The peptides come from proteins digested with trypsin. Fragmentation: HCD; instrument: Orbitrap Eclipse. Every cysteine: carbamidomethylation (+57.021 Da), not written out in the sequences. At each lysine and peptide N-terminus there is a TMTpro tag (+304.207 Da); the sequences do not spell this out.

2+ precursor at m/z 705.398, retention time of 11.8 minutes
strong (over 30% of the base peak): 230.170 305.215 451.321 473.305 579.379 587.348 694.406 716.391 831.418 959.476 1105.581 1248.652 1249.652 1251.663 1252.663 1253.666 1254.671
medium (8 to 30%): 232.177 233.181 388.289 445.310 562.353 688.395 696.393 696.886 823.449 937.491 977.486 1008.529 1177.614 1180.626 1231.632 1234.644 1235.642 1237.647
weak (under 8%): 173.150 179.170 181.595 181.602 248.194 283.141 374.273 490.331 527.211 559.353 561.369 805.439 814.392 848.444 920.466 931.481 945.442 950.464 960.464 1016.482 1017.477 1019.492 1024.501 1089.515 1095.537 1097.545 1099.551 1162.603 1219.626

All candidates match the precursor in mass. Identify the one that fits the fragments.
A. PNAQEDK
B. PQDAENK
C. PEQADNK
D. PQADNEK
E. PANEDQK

Candidate E, PANEDQK. Matched ions (b and y): 5 for A, 5 for B, 3 for C, 5 for D and 11 for E.

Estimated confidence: 99%
Ions assigned:
451.321	y1
579.379	y2
694.406	y3
823.449	y4
937.491	y5
1008.529	y6
473.305	b2
587.348	b3
716.391	b4
831.418	b5
959.476	b6
561.369	y2-H2O
562.353	y2-NH3
805.439	y4-H2O
920.466	y5-NH3
814.392	b5-NH3
374.273	a1
445.310	a2
559.353	a3
688.395	a4
931.481	a6
696.393	parent-H2O^2
696.886	parent-NH3^2
305.215	intact tag
960.464	b6 isotope